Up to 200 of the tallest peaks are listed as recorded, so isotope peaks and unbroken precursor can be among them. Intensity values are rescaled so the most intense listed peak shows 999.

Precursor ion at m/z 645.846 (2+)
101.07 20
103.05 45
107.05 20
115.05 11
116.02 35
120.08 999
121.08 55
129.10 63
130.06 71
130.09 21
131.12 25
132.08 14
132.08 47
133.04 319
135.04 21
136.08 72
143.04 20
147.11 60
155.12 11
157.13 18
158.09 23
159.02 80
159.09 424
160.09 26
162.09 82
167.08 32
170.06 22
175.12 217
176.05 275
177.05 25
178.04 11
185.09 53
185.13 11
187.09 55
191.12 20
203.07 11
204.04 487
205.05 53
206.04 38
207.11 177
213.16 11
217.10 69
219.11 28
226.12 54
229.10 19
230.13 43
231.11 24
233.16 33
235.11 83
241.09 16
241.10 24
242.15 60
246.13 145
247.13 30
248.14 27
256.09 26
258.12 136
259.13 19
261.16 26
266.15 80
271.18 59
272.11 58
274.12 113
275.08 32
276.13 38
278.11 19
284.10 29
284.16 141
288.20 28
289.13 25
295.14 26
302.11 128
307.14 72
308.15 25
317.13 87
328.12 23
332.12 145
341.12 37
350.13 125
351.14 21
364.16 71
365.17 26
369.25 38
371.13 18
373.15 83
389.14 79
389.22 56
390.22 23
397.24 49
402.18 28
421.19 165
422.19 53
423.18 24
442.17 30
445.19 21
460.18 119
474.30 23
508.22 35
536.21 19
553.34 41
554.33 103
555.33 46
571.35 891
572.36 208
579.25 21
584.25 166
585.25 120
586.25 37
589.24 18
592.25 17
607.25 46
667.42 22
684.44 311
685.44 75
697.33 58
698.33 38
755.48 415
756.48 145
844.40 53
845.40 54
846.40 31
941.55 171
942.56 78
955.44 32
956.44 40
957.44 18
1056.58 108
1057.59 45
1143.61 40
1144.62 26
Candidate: FSDWAIPSVIR
How sure: very high, 99%
PTMs: none | Theoretical neutral mass: 1289.6768 Da | Share of listed intensity explained: 61% | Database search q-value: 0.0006 | Protein: Pro-epidermal growth factor (Egf, P07522) | Protein positions: 701-711 | Taxon: Rattus norvegicus | Precursor neutral mass: 1289.677 Da | Specificity: one end was not made by the enzyme
Fragment assignments:
imm(F) 120.08
imm(F)+i 121.08
int. AI-CO 157.13
y1-NH3 158.09
imm(W) 159.09
imm(W)+i 160.09
int. PS-H2O 167.08
y1 175.12
int. PS 185.09
int. AI 185.13
int. SD 203.07
a2 207.11
int. VI 213.16
b2-H2O 217.10
int. WA-CO 230.13
b2 235.11
int. WA 258.12
int. WA+i 259.13
int. PSV-H2O 266.15
y2-NH3 271.18
int. DW-CO 274.12
int. PSV 284.16
y2 288.20
int. DW 302.11
b3-H2O 332.12
b3 350.13
b3+i 351.14
int. SDW-H2O 371.13
int. DWA 373.15
int. SDW 389.14
int. IPSV 397.24
int. SDWA 460.18
y4 474.30
a4 508.22
b4 536.21
y5-H2O 553.34
y5-NH3 554.33
y5-NH3+i 555.33
y5 571.35
y5+i 572.36
a5 579.25
b5-H2O 589.24
b5 607.25
y6-NH3 667.42
y6 684.44
y6+i 685.44
y7 755.48
y7+i 756.48
y8 941.55
y8+i 942.56
y9 1056.58
y9+i 1057.59
y10 1143.61
y10+i 1144.62

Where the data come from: Derived from Rattus norvegicus. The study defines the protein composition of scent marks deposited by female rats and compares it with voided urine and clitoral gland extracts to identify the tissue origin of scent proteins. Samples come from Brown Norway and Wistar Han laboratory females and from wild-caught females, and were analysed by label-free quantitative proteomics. Peptides were generated by digestion with trypsin.